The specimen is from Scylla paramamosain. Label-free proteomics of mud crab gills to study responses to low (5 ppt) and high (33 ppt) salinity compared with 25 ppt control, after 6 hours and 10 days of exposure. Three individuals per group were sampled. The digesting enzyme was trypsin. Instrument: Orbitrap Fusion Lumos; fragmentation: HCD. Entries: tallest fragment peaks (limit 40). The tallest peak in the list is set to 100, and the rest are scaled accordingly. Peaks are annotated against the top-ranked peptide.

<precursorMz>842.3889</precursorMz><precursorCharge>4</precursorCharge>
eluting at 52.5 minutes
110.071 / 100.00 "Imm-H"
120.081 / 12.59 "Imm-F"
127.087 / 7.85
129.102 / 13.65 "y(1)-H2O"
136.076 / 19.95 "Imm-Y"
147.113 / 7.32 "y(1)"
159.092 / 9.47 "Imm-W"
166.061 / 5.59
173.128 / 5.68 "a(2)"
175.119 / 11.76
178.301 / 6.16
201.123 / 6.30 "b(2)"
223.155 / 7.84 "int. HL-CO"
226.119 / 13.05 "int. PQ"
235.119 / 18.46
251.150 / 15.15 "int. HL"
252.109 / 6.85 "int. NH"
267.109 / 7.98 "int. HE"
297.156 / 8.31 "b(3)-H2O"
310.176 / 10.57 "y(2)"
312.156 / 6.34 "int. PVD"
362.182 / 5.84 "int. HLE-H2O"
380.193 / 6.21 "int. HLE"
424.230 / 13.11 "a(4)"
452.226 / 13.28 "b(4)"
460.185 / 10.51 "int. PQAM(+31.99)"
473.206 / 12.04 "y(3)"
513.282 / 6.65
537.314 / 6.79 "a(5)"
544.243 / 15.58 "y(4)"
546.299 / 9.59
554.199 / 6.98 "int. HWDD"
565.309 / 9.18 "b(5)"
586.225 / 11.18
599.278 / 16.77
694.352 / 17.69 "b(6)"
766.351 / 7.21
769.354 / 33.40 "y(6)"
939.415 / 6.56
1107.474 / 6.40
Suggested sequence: LSNHLEPVDELHWDDVIHEGFDPQAM(+31.99)YK
P(correct): 40%
Neutral mass: 3365.526 Da